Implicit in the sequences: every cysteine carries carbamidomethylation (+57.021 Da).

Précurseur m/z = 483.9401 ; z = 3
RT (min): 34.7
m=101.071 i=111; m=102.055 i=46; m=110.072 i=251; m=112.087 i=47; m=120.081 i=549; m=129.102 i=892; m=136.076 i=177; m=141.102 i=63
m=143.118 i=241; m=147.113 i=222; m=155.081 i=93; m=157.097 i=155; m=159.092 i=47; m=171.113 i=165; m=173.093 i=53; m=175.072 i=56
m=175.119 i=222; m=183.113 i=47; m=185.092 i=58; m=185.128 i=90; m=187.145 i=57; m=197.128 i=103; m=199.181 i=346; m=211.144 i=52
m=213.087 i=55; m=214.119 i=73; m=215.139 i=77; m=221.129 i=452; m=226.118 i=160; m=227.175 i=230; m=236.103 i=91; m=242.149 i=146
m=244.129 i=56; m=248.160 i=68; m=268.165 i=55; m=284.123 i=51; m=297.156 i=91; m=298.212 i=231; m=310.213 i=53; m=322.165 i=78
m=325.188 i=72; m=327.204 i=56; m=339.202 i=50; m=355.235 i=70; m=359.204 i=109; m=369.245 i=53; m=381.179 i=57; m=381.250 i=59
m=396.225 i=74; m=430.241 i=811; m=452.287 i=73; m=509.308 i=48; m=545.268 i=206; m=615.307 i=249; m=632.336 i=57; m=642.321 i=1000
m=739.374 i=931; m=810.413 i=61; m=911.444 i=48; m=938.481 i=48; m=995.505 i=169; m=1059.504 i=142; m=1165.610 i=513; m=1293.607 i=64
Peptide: LLAVAATAPPDAPSR
Confidence: 99%
Chemical formula: C64H108N18O20 | Precursor error: -0.2 ppm | Neutral mass: 1448.798 Da | Stretches of unproven order: V4-T7, P13-S14
Fragment assignments:
m=101.071 i=111 (?); m=102.055 i=46 (?); m=110.072 i=251 (?); m=112.087 i=47 (R-NH3 immonium); m=120.081 i=549 (?); m=129.102 i=892 (?); m=136.076 i=177 (?); m=141.102 i=63 (?)
m=143.118 i=241 (?); m=147.113 i=222 (?); m=155.081 i=93 (?); m=157.097 i=155 (?); m=159.092 i=47 (?); m=171.113 i=165 (?); m=173.093 i=53 (?); m=175.072 i=56 (?)
m=175.119 i=222 (y1); m=183.113 i=47 (?); m=185.092 i=58 (?); m=185.128 i=90 (?); m=187.145 i=57 (?); m=197.128 i=103 (?); m=199.181 i=346 (a2); m=211.144 i=52 (?)
m=213.087 i=55 (?); m=214.119 i=73 (?); m=215.139 i=77 (?); m=221.129 i=452 (?); m=226.118 i=160 (AAT-H2O internal); m=227.175 i=230 (b2); m=236.103 i=91 (?); m=242.149 i=146 (AVA internal)
m=244.129 i=56 (AAT internal); m=248.160 i=68 (?); m=268.165 i=55 (?); m=284.123 i=51 (PDA internal); m=297.156 i=91 (?); m=298.212 i=231 (b3); m=310.213 i=53 (?); m=322.165 i=78 (?)
m=325.188 i=72 (?); m=327.204 i=56 (?); m=339.202 i=50 (?); m=355.235 i=70 (LAVA internal); m=359.204 i=109 (y3); m=369.245 i=53 (?); m=381.179 i=57 (APPD internal); m=381.250 i=59 (?)
m=396.225 i=74 (?); m=430.241 i=811 (y4); m=452.287 i=73 (?); m=509.308 i=48 (?); m=545.268 i=206 (y5); m=615.307 i=249 (?); m=632.336 i=57 (?); m=642.321 i=1000 (y6)
m=739.374 i=931 (y7); m=810.413 i=61 (y8); m=911.444 i=48 (?); m=938.481 i=48 (?); m=995.505 i=169 (?); m=1059.504 i=142 (?); m=1165.610 i=513 (?); m=1293.607 i=64 (?)

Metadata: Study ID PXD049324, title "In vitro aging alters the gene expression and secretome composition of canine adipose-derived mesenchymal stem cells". Derived from Canis lupus familiaris. Conditions of this sample: strain: adipose-derived mesenchymal stem cells; material: secretome (conditioned culture medium); health: healthy donor; medium: serum-free DMEM low glucose, 48 h; extract: TCA/deoxycholate protein precipitation, trypsin digest. The digestion used trypsin. Instrument used: Q Exactive Plus.